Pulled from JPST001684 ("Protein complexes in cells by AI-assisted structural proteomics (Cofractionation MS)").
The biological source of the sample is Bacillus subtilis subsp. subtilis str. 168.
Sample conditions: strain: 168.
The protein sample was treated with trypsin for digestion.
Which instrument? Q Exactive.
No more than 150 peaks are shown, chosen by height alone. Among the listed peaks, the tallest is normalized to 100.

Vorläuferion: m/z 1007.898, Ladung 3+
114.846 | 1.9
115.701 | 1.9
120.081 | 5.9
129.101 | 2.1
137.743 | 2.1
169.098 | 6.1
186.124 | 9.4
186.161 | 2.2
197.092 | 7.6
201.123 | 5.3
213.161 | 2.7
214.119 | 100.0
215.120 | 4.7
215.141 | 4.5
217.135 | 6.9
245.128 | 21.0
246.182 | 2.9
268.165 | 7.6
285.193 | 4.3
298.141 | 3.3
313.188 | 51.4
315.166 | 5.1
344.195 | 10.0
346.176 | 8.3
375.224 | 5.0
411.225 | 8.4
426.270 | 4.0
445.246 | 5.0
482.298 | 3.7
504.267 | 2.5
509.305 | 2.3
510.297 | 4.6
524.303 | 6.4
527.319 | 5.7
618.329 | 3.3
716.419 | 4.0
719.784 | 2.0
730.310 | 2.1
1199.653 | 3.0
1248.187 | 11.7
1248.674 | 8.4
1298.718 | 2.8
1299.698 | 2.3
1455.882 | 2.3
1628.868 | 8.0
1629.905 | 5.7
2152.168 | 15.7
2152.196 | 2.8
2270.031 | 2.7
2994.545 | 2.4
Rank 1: VNVLTPFVPAELIGEDKIEQLVLEEVK (0.90)
Modifications: none; Molecular formula: C139H229N31O43; Bond coverage: 11 of 26; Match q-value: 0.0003; Measured neutral mass: 3020.672 Da; Order not fixed by the main ion series: V1-N2, F7-V8, P9-I13, G14-L21, V22-L23, V26-K27
Explained peaks:
120.081: immonium F
129.101: y1-H2O
169.098: internal-PA
186.124: a2
197.092: b2-NH3
213.161: internal-VL
214.119: b2
215.120: b2 isotope
215.141: internal-LT
217.135: internal-PF-CO
245.128: internal-PF
246.182: y2
268.165: internal-VPA
285.193: a3
298.141: internal-PAE
313.188: b3
344.195: internal-PFV
346.176: internal-TPF
375.224: y3
411.225: internal-PAEL
426.270: b4
445.246: internal-TPFV
504.267: y4
509.305: b5-H2O
510.297: b5-NH3
527.319: b5
716.419: y6
1199.653: y21 2+
1248.187: y22 2+
1298.718: y23 2+
1628.868: y14
2152.168: y19